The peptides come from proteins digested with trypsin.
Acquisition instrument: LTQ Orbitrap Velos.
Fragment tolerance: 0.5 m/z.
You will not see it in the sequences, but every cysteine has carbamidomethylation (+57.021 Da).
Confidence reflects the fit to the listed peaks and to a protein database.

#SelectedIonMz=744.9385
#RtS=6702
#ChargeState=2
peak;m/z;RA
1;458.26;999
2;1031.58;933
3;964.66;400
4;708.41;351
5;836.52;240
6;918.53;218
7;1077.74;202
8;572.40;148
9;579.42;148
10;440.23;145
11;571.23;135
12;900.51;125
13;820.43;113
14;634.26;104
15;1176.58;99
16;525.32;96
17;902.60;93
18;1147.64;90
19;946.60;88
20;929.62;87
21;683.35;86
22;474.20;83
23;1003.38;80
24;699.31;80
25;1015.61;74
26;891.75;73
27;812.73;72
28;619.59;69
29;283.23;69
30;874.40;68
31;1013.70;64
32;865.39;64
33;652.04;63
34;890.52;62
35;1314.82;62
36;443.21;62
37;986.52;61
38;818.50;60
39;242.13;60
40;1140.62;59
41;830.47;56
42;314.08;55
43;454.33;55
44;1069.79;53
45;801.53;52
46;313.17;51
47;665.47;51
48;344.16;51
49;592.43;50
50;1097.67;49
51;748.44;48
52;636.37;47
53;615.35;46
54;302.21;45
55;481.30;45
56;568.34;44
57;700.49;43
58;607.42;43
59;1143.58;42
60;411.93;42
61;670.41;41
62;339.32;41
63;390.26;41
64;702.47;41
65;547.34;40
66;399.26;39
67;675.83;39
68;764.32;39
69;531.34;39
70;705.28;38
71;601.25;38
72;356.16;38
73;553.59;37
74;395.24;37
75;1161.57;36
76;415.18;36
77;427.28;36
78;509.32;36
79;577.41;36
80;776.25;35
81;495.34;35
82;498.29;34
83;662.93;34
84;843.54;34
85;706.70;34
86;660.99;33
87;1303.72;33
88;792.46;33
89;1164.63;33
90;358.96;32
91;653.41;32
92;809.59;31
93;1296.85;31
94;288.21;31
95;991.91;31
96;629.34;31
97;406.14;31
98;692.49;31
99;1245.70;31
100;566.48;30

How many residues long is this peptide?
It has 13 residues.

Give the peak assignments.
458.26 (y4+); 571.23 (y5+); 708.41 (y6+); 836.52 (y7+); 964.66 (y8+); 1077.74 (y9+); 1176.58 (y10+); 313.17 (b3+); 525.32 (b5+); 653.41 (b6+); 918.53 (b8+); 1031.58 (b9+); 1314.82 (b12+); 344.16 (y3-NH3+); 440.23 (y4-H2O+); 818.50 (y7-H2O+); 946.60 (y8-H2O+); 395.24 (b4-NH3+); 636.37 (b6-NH3+); 764.32 (b7-NH3+); 900.51 (b8-H2O+); 890.52 (a8+)

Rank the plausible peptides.
ALQVLQQHIPSVR [very high, 99%]

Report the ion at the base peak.
At m/z 458.26: y4+, corresponding to the last 4 residues (PSVR), charge 1+.

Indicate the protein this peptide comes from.
3-hydroxy-3-methylglutaryl coenzyme A reductase (LDBPK_303230, A0A3S7X3U0), residues 228 to 240; the same sequence is also encoded elsewhere (other genes: 1).

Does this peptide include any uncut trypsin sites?
The peptide contains none.